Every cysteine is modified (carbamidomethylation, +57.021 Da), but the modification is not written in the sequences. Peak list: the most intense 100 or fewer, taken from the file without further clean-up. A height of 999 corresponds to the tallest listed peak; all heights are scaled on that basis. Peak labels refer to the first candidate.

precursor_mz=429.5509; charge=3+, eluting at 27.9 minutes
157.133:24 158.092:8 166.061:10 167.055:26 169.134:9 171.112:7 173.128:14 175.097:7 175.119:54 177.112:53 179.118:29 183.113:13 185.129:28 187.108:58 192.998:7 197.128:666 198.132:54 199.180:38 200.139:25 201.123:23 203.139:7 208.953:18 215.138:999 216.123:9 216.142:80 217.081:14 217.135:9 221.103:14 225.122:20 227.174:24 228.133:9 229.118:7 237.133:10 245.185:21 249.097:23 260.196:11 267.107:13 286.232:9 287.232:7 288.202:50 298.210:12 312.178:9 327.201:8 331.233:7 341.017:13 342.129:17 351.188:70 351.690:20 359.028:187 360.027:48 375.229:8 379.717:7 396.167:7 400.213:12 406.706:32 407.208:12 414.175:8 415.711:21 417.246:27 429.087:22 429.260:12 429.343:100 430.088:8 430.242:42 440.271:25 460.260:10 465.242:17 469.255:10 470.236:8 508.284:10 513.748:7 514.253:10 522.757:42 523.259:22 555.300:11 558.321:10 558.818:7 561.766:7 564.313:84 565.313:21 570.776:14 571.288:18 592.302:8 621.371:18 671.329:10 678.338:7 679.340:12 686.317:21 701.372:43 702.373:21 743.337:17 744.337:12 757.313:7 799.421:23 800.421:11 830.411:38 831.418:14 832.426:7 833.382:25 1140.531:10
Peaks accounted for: 175.119 = y1+ | 288.202 = y2+ | 417.246 = y3+ | 564.313 = y4+ | 701.372 = y5+ | 351.188 = y5++ | 830.411 = y6+ | 415.711 = y6++ | 465.242 = y7++ | 522.757 = y8++ | 158.092 = y1-NH3+ | 406.706 = y6-H2O++ | 513.748 = y8-H2O++ | 225.122 = b2-H2O+ | 215.138 = a2+ | 201.123 = int(LD-CO) | 229.118 = int(LD) | 249.097 = int(EH-H2O) | 267.107 = int(EH) | 396.167 = int(EHF-H2O) | 414.175 = int(EHF) | 216.142 = a2+ iso1 | 351.690 = y5++ iso1 | 407.208 = y6-H2O++ iso1 | 523.259 = y8++ iso1 | 565.313 = y4+ iso1 | 702.373 = y5+ iso1 | 831.418 = y6+ iso1 | 832.426 = y6+ iso2
Best candidate: ELDVEHFEIR - 99%
PTMs: none
Explained intensity: 46%
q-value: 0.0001
Neutral mass: 1285.631 Da

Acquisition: Sample origin: Nicotiana benthamiana. Recorded for this sample: material: leaf; treatment: biotin labelling; extract: streptavidin enrichment of biotinylated proteins. Protease: trypsin. The spectra come from Q Exactive, and fragmentation was by HCD.